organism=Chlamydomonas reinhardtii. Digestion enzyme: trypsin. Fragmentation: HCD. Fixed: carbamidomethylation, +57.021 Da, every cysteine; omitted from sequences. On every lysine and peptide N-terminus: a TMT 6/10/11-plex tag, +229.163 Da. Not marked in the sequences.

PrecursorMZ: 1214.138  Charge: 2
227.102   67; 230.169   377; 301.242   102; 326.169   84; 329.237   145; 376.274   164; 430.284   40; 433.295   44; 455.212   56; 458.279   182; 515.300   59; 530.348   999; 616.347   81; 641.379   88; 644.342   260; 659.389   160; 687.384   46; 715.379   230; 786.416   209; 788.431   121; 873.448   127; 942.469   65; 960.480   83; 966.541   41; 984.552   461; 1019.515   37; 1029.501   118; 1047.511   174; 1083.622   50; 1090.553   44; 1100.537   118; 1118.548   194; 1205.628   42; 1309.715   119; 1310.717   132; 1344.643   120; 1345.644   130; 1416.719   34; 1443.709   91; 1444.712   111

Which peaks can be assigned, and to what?
376.274: y1, 433.295: y2, 530.348: y3, 659.389: y4, 788.431: y5, 984.552: y7, 1083.622: y8, 1309.715: y10, 329.237: b1, 458.279: b2, 515.300: b3, 644.342: b4, 715.379: b5, 786.416: b6, 873.448: b7, 960.480: b8, 1047.511: b9, 1118.548: b10, 1344.643: b12, 1443.709: b13, 641.379: y4-H2O, 966.541: y7-H2O, 942.469: b8-H2O, 1029.501: b9-H2O, 1100.537: b10-H2O, 301.242: a1, 430.284: a2, 616.347: a4, 687.384: a5, 1019.515: a9, 1090.553: a10, 1205.628: precursor-NH3^2, 227.102: int PE, 326.169: int PEV, 455.212: int PVEE, 230.169: tag ion, 1310.717: y10 iso1, 1345.644: b12 iso1, 1444.712: b13 iso1

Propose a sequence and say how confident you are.
1) VEGEAASSSAPEVPVEEPGK - firm, 99%

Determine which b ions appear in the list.
b1, b2, b3, b4, b5, b6, b7, b8, b9, b10, b12 and b13.

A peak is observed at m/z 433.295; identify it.
You are looking at y2 at m/z 433.295, which corresponds to the last 2 residues (GK), charge 1+.

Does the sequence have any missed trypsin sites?
None present.